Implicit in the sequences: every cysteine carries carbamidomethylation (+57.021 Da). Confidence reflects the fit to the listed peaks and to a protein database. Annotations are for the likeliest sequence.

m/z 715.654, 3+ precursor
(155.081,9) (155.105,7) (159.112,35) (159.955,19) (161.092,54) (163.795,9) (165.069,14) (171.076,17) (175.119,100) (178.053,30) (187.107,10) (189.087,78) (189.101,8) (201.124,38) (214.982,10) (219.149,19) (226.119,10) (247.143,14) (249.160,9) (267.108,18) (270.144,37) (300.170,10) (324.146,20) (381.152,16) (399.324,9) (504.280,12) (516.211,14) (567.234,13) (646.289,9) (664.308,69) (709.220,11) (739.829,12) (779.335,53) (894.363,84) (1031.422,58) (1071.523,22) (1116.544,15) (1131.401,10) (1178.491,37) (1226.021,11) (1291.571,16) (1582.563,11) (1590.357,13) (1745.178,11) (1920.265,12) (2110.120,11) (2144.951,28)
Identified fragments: y1 +R 175.119 | y4 +TVE 504.280 | y5 +C 664.308 | y6 +D 779.335 | y7 +D 894.363 | y8 +H 1031.422 | y8^2 516.211 | y9 +F 1178.491 | y10 +L 1291.571 | y10^2 646.289 | b2 +TS 189.087 | y5-17^2 324.146 | b2-18 171.076 | b3-18 270.144 | a2 161.092 | precursor 2144.951 | int. SV-28 159.112 | int. SV 187.107 | int. TV 201.124 | int. EH 267.108 | int. WL 300.170 | int. NEH 381.152 | int. NEHW 567.234
Call: TSVNEHWLFHDDCTVER
Conf.: very strong, 99%
Modified residues: only the fixed ones
Monoisotopic mass: 2143.9382 Da
Backbone bonds with an ion: 9 of 16
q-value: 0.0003
Species: Homo sapiens

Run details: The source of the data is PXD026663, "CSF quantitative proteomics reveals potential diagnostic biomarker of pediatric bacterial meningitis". The sample was sourced from Homo sapiens. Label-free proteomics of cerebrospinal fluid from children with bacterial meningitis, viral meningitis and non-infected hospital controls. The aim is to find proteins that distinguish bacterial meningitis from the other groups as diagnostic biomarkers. The enzyme used for digestion was trypsin. The mass spectrometer used for acquisition was Q Exactive. Where isotope peaks gave a fragment's charge, it was converted to its singly charged m/z.